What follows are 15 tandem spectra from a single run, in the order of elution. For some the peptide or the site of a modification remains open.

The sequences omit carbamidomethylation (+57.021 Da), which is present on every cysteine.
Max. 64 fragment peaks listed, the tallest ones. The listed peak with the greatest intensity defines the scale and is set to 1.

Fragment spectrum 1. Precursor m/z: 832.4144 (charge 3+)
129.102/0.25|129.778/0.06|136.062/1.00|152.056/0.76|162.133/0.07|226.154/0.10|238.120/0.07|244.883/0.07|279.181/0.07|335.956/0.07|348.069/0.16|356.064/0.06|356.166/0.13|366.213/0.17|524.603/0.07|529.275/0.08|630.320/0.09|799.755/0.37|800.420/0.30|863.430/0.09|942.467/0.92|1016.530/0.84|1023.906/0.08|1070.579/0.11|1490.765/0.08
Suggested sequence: KPAS(ph)PPLPATQQEKPSQTPEAGR (fairly high)
Molecular formula: C104H172N31O38P | Calculated mass: 2494.2217 Da | Precursor error: -0.1 ppm | Intensity explained: 45% | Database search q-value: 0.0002
What each peak is: y9 (942.467) | y19^2 (1016.530) | p-98^3 (799.755) | b4-98 (366.213) | y10 (1070.579) | b2 (226.154) | y6 (630.320) | y5 (529.275) | b3-18 (279.181)

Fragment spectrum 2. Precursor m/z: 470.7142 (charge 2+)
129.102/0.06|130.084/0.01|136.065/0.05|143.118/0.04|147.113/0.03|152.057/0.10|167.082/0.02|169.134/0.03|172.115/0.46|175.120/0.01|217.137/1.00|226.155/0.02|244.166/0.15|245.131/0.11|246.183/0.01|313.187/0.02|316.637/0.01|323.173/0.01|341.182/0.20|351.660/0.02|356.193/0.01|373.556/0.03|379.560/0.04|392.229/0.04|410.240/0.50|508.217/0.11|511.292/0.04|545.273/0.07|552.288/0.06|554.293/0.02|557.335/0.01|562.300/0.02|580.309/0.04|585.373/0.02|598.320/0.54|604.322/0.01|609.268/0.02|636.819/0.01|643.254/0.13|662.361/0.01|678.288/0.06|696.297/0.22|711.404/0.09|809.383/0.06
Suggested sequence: MISTPS(ph)PK (high)
Molecular formula: C37H66N9O15PS | Calculated mass: 939.4137 Da | Precursor error: +0.2 ppm | Intensity explained: 67% | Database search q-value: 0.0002
What each peak is: a2 (217.137) | y6-98 (598.320) | y4-98 (410.240) | y6 (696.297) | y2 (244.166) | b2 (245.131) | y4 (508.217) | y7-98 (711.404) | y7 (809.383) | y6-18 (678.288) | y1-18 (129.102) | y5-98 (511.292) | y1 (147.113) | y5 (609.268) | y2-18 (226.155) | y3-98 (313.187) | y1-17 (130.084)

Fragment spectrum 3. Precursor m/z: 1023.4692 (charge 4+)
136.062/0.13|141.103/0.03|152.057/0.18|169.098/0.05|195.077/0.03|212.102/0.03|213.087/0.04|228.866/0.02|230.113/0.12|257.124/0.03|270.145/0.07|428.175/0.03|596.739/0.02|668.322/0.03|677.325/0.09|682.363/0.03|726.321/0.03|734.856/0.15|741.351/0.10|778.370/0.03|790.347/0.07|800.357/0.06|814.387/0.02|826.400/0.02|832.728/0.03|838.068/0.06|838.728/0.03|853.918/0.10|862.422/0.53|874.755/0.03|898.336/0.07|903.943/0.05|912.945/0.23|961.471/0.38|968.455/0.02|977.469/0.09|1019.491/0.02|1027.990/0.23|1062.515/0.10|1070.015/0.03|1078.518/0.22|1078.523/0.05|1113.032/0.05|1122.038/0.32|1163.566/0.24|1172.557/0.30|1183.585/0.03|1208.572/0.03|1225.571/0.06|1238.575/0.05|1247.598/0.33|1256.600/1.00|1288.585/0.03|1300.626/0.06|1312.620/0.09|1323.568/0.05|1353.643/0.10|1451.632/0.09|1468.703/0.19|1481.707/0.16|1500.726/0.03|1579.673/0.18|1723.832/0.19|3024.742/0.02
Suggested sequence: TQS(ph)EESRPQSLQQPATSTTETPASPAHTTPQTQSTSGR (low); else TQSEES(ph)RPQSLQQPATSTTETPASPAHTTPQTQSTSGR (low)
Same sequence; the site is what is uncertain.
What each peak is, assuming the first: y25^2 (1256.600) | y17^2 (862.422) | y9 (961.471) | y25-18^2 (1247.598) | y22^2 (1122.038) | y23^2 (1172.557) | y11 (1163.566) | y18^2 (912.945) | y20^2 (1027.990) | y21^2 (1078.518) | y14 (1468.703) | y17 (1723.832) | b13 (1579.673) | b13-98 (1481.707) | y14^2 (734.856) | b2 (230.113) | b13-98^2 (741.351) | y17-17^2 (853.918) | b12-98 (1353.643) | y10 (1062.515) | b12 (1451.632) | b12-98^2 (677.325) | y19^2 (977.469) | internal-PAT (270.145) | b7 (898.336) | b13^2 (790.347) | b11-98 (1225.571) | y12 (1300.626) | b7-98 (800.357) | y25^3 (838.068) | y22-18^2 (1113.032) | y18-18^2 (903.943) | internal-PA (169.098) | b11 (1323.568) | b2-17 (213.087) | y15^2 (778.370) | internal-QQ (257.124) | b12^2 (726.321) | y21-17^2 (1070.015) | b2-18 (212.102) | b4-98 (428.175) | internal-PA-28 (141.103) | y19-18^2 (968.455) | b10-18^2 (596.739) | y20-17^2 (1019.491)

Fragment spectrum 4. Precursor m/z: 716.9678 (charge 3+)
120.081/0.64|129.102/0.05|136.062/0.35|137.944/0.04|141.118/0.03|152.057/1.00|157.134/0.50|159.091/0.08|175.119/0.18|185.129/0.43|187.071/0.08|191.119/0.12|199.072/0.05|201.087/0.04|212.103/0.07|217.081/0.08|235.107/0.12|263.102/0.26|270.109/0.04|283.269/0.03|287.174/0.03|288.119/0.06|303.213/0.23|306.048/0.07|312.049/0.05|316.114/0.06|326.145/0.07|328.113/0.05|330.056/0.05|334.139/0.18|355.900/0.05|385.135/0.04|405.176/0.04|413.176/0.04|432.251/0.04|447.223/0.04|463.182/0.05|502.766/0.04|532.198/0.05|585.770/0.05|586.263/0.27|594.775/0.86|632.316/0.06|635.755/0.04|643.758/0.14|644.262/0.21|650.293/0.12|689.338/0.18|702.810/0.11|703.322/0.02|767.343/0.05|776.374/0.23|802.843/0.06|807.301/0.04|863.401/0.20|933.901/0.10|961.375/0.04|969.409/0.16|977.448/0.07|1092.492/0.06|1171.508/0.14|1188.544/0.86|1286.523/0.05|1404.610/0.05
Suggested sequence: IAFDAESEPNNSSGS(ph)MEKR (high)
Molecular formula: C84H134N25O37PS | Calculated mass: 2147.8831 Da | Precursor error: -0.7 ppm | Intensity explained: 72%
What each peak is: y11-98^2 (594.775) | y11-98 (1188.544) | immonium F (120.081) | a2 (157.134) | b2 (185.129) | internal-FD (263.102) | y7-98 (776.374) | y2 (303.213) | y11^2 M+1 (644.262) | y8-98 (863.401) | internal-AFD (334.139) | y6-98 (689.338) | y1 (175.119) | y18-98^2 (969.409) | b11-17 (1171.508) | y11^2 (643.758) | internal-FD-28 (235.107) | y13-98^2 (702.810) | y17-98^2 (933.901) | internal-DA (187.071) | internal-ES (217.081) | internal-PN (212.103) | internal-PNN (326.145) | y9-98 (977.448) | internal-AES (288.119) | internal-DAE (316.114) | y5-98 (632.316) | y15-98^2 (802.843) | internal-FDAE (463.182) | y14-98^2 (767.343) | y11 (1286.523) | y13-98 (1404.610) | internal-ES-18 (199.072) | internal-AE (201.087) | internal-PNNS (413.176) | y14-18^2 (807.301) | y3 (432.251) | b4 (447.223) | y8 (961.375) | internal-AFDA (405.176) | internal-AES-18 (270.109)

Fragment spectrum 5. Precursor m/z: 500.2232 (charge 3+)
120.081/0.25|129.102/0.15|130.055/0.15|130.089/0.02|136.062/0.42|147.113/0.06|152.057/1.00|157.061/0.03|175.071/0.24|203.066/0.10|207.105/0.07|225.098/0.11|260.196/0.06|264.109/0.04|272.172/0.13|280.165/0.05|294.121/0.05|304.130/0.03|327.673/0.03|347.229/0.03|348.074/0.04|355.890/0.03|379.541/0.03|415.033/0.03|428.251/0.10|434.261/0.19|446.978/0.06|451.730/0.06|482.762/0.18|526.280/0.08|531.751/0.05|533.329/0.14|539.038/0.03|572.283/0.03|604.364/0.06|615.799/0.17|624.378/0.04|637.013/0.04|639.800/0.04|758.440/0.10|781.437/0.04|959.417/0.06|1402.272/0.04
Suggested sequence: DSFSHS(ph)PGAVSSLK (high)
Molecular formula: C61H96N17O25P | Calculated mass: 1497.6501 Da | Precursor error: -1.5 ppm | Intensity explained: 37% | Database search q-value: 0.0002
What each peak is: immonium F (120.081) | a2 (175.071) | y4 (434.261) | y10-98^2 (482.762) | y1-18 (129.102) | y5 (533.329) | b2 (203.066) | y8 (758.440) | y11-98^2 (526.280) | y1 (147.113) | y6 (604.364) | y2 (260.196) | y10^2 (531.751) | y12-18^2 (639.800) | y3 (347.229)

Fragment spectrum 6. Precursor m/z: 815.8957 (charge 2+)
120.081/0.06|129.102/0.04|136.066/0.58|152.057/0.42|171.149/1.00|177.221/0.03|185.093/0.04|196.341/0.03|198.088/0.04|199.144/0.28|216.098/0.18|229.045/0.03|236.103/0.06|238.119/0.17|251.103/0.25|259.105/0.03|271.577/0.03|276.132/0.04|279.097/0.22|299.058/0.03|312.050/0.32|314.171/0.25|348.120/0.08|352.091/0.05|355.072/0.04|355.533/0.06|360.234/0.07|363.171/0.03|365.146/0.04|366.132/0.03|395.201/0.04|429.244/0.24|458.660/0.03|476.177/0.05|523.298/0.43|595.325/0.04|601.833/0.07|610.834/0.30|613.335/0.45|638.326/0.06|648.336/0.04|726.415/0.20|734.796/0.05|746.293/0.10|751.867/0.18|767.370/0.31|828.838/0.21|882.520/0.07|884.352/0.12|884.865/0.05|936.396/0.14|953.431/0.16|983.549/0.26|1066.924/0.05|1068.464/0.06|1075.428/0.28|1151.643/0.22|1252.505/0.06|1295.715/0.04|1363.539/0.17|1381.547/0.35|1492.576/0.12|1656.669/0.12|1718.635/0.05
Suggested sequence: GAPSS(ph)PATGVLPSPQGK (high)
Molecular formula: C67H112N19O26P | Calculated mass: 1629.7764 Da | Precursor error: +0.3 ppm | Intensity explained: 21%
What each peak is: y6 (613.335) | y13-98^2 (610.834) | y10 (983.549) | y4 (429.244) | y12 (1151.643) | y7 (726.415) | y15^2 (751.867) | y9 (882.520) | internal-PSS(ph) (352.091) | y1-18 (129.102) | y6-18 (595.325)

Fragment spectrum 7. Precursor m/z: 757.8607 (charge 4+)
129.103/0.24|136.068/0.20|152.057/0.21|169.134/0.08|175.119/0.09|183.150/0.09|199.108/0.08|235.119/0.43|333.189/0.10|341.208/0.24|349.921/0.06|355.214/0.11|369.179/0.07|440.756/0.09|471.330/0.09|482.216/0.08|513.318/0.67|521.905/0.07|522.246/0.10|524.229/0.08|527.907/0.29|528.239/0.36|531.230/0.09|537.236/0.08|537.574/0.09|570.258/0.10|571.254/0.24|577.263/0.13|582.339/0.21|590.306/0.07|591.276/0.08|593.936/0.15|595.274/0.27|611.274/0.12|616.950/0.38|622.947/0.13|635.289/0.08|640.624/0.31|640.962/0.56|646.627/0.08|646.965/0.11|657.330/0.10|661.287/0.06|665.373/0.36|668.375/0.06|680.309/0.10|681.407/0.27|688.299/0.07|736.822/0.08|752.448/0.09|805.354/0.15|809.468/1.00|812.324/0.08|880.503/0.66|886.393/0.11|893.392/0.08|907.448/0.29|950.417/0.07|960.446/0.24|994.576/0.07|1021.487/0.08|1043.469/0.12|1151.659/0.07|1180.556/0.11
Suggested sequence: HPPEQTNGVHT(ph)PPHVASALAGAVS(ph)PGALR (fairly high); else HPPEQT(ph)NGVHTPPHVASALAGAVS(ph)PGALR (very low)
Same sequence; the site is what is uncertain.
Molecular formula: C125H200N40O44P2 | Calculated mass: 3027.4117 Da | Precursor error: +0.6 ppm | Intensity explained: 51% | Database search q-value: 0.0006
What each peak is, assuming the first: y9-98 (809.468) | y5 (513.318) | y10-98 (880.503) | b2 (235.119) | y9 (907.448) | y7-98 (681.407) | b5-18 (571.254) | b9 (960.446) | y7-98^2 (341.208) | y6-98 (582.339) | b16^3 (593.936) | b14^2 (805.354) | b17^3 (622.947) | b18^3 M+1 (646.965) | b11-98 (1180.556) | b15^3 (570.258) | y6 (680.309) | y10-98^2 (440.756) | y1 (175.119) | b14^3 M+1 (537.574) | y8-98 (752.448) | b18^3 (646.627) | b13^2 (736.822) | b14^3 (537.236) | y13-98 (1151.659) | b12^2 (688.299)

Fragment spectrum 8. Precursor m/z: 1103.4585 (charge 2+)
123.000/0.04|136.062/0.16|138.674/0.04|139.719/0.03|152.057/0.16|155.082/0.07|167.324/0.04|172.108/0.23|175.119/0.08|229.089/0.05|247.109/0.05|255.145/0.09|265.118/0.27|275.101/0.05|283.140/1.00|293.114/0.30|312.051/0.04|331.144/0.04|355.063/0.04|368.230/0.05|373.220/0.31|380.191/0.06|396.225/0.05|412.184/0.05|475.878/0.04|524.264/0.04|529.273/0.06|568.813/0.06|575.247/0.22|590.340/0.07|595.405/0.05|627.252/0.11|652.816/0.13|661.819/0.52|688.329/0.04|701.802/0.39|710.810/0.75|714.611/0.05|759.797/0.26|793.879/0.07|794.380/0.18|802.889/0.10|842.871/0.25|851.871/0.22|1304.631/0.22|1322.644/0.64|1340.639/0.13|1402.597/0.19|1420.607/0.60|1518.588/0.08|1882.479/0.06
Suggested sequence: EYIPGQPPLS(ph)QSSDSS(ph)PTR (low); else EYIPGQPPLSQS(ph)SDSS(ph)PTR (very low); else EYIPGQPPLSQSS(ph)DSS(ph)PTR (very low); else EYIPGQPPLS(ph)QSSDS(ph)SPTR (very low)
Same sequence; the site is what is uncertain.
What each peak is, assuming the first: internal-PGQ (283.140) | y13-98^2 (710.810) | y13-98 (1420.607) | y3 (373.220) | b2 (293.114) | a2 (265.118) | y13^2 (759.797) | y16-98^2 (851.871) | y5 (627.252) | y13 (1518.588) | y1 (175.119) | y5-98 (529.273) | internal-PGQP (380.191) | internal-IPGQ (396.225) | b2-18 (275.101) | b6 (688.329)

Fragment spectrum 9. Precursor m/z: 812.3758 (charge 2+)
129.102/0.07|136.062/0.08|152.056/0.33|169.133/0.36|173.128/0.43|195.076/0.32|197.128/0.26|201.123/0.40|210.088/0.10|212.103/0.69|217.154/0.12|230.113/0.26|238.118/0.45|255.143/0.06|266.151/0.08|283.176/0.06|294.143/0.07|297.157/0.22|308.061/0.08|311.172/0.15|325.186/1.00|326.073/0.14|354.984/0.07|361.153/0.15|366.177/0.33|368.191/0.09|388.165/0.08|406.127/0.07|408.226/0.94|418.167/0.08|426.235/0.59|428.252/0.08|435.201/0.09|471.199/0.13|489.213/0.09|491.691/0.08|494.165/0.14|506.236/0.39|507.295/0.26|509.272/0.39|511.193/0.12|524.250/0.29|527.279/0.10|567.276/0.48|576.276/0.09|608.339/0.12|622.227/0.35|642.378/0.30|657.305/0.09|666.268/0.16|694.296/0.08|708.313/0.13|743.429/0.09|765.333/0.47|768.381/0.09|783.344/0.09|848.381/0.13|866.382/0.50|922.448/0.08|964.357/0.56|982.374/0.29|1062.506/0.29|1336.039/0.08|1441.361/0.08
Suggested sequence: ASS(ph)PAQCVTPVQTVV (medium); else AS(ph)SPAQCVTPVQTVV (very low)
Same sequence; the site is what is uncertain.
What each peak is, assuming the first: b9-18 (964.357) | b6 (622.227) | y6 (642.378) | b6-98 (524.250) | b9 (982.374) | b5 (494.165) | b3 (326.073) | y2 (217.154) | b8-98 (783.344) | y7 (743.429) | y4-18 (428.252) | b3-18 (308.061)

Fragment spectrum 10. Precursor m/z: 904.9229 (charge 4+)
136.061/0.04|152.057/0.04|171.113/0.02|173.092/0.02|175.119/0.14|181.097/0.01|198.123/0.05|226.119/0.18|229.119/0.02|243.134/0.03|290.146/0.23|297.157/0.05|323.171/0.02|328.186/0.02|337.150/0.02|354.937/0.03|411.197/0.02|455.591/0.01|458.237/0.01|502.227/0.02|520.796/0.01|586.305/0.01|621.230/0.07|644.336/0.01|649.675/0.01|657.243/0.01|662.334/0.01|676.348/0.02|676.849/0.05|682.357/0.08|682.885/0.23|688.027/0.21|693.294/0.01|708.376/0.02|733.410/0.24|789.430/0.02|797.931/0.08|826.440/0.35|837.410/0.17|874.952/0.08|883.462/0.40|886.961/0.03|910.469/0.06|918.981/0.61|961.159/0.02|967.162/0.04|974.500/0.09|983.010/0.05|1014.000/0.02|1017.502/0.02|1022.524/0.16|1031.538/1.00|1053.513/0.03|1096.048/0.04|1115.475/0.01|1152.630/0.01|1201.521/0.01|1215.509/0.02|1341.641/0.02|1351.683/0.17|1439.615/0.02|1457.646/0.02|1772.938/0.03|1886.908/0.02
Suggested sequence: TAST(ph)PT(ph)PPQTGGGLEPQANGETPQVAVIVRPDDR (very low); else TAS(ph)T(ph)PTPPQTGGGLEPQANGETPQVAVIVRPDDR (very low); else TAS(ph)TPT(ph)PPQTGGGLEPQANGETPQVAVIVRPDDR (very low); else TAST(ph)PTPPQT(ph)GGGLEPQANGETPQVAVIVRPDDR (very low)
Same sequence; the site is what is uncertain.
What each peak is, assuming the first: y19^2 (1031.538) | y17^2 (918.981) | y16^2 (883.462) | y15^2 (826.440) | y13^2 (733.410) | y12^2 (682.885) | y2 (290.146) | y19^3 (688.027) | internal-PQ (226.119) | y19-18^2 (1022.524) | y1 (175.119) | y18-17^2 (974.500) | y14^2 (797.931) | y16-17^2 (874.952) | b6-98 (621.230) | y17-17^2 (910.469) | internal-PQA (297.157) | y18^2 (983.010) | internal-PQ-28 (198.123) | y20^2 (1096.048) | internal-LE (243.134) | b2 (173.092) | b13-98 (1215.509) | internal-PPQ (323.171) | y4 (502.227) | internal-GL (171.113) | internal-PQAN (411.197) | y9^2 (520.796) | y12^3 (455.591)

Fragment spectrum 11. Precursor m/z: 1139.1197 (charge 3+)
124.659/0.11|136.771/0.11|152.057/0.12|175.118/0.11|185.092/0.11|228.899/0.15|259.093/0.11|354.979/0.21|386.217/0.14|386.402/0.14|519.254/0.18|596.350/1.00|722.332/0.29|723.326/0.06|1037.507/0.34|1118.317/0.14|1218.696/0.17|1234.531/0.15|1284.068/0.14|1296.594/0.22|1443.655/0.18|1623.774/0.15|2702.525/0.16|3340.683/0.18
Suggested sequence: EDEES(ph)NEGDSDDTDLQIFCVSCGHPINPR (very low); else EDEESNEGDS(ph)DDTDLQIFCVSCGHPINPR (very low); else EDEESNEGDSDDT(ph)DLQIFCVSCGHPINPR (very low)
Same sequence; the site is what is uncertain.
What each peak is, assuming the first: y5 (596.350) | y9 (1037.507) | y12^2 (722.332) | y11 (1296.594) | y9^2 (519.254) | y12 (1443.655) | y3 (386.217) | y1 (175.118) | internal-EE (259.093)

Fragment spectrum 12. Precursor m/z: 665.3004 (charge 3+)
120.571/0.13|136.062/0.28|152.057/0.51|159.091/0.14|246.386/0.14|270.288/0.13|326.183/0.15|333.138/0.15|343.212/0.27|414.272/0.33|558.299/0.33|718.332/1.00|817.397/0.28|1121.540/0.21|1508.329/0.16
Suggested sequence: VPS(ph)WGLEDNVVCSQPAR (fairly high)
Molecular formula: C82H129N24O30PS | Calculated mass: 1992.8765 Da | Precursor error: +1.4 ppm | Intensity explained: 51% | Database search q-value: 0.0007
What each peak is: y6 (718.332) | y5 (558.299) | y7 (817.397) | y3 (343.212) | y3-17 (326.183) | immonium W (159.091)

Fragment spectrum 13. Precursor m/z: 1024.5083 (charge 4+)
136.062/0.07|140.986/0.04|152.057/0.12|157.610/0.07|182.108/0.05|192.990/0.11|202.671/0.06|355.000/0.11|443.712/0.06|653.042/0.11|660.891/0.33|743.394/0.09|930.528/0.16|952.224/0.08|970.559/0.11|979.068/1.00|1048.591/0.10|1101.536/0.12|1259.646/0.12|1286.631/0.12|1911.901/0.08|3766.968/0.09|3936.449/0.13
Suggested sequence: RGPLSQNGSFGPSPVSGGECS(ph)PPLTVEPPVRPLSATLNR (very low); else RGPLSQNGSFGPS(ph)PVSGGECSPPLTVEPPVRPLSATLNR (very low); else RGPLSQNGSFGPSPVS(ph)GGECSPPLTVEPPVRPLSATLNR (very low)
Same sequence; the site is what is uncertain.
What each peak is, assuming the first: y18^2 (979.068) | y12^2 (660.891) | y17^2 (930.528) | b11 (1101.536) | y18^3 (653.042) | y18-17^2 (970.559)

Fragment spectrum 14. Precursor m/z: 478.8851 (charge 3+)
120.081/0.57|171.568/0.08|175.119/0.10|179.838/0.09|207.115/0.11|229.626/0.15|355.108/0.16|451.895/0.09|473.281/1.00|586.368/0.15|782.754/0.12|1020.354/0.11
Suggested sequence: S(ph)FSADNFIGIQR (low); else SFS(ph)ADNFIGIQR (low)
Same sequence; the site is what is uncertain.
What each peak is, assuming the first: y4 (473.281) | immonium F (120.081) | y5 (586.368) | y1 (175.119)

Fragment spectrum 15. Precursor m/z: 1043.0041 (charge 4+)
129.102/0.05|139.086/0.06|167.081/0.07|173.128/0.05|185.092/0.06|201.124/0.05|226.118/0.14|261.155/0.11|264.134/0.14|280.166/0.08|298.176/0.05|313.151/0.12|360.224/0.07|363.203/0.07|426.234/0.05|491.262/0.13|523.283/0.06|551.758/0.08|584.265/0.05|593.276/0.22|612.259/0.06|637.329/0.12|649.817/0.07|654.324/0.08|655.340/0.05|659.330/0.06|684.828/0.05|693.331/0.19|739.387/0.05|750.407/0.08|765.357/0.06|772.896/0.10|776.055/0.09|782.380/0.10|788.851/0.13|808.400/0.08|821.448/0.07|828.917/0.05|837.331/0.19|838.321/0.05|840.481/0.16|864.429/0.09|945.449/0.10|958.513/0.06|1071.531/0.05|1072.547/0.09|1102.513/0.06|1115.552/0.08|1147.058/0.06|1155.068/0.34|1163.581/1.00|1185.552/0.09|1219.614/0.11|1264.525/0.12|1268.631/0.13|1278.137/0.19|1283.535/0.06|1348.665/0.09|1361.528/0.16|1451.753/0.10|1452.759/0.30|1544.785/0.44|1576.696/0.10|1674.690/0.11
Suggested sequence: S(ph)PPVQPHT(ph)PVTISLGTAPSLQNNQPVEFNHAINYVNK (fairly high)
Molecular formula: C179H280N50O61P2 | Calculated mass: 4167.9820 Da | Precursor error: +1.3 ppm | Intensity explained: 57% | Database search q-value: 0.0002
What each peak is: y20^2 (1163.581) | y13 (1544.785) | y20-17^2 (1155.068) | y23^2 (1278.137) | internal-QP (226.118) | b3-98 (264.134) | b5-98 (491.262) | y5 (637.329) | y10 (1219.614) | y2 (261.155) | y13^2 (772.896) | y9 (1072.547) | y20^3 (776.055) | y11 (1348.665) | b10-98^2 (551.758) | internal-PVT-18 (280.166) | y6 (750.407) | internal-PSLQNN (654.324) | y7 (821.448) | b2-98 (167.081) | b4-98 (363.203) | y3 (360.224) | y4 (523.283) | internal-PS (185.092) | b10-98 (1102.513) | y8 (958.513) | b11-18 (1283.535) | y1-18 (129.102) | internal-PSLQ (426.234) | internal-PVT (298.176) | internal-VT-28 (173.128) | internal-VT (201.124) | y18^2 (1071.531)

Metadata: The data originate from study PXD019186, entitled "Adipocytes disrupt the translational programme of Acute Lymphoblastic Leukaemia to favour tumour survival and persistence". organism=Homo sapiens. Experimental condition: strain: Nalm-6; material: leukaemia cells isolated from co-culture; health: acute lymphoblastic leukaemia; medium: RPMI 1640 with 10% FBS; extract: phosphopeptides (TiO2 enrichment). For digestion, trypsin was used. Data were collected on Q Exactive.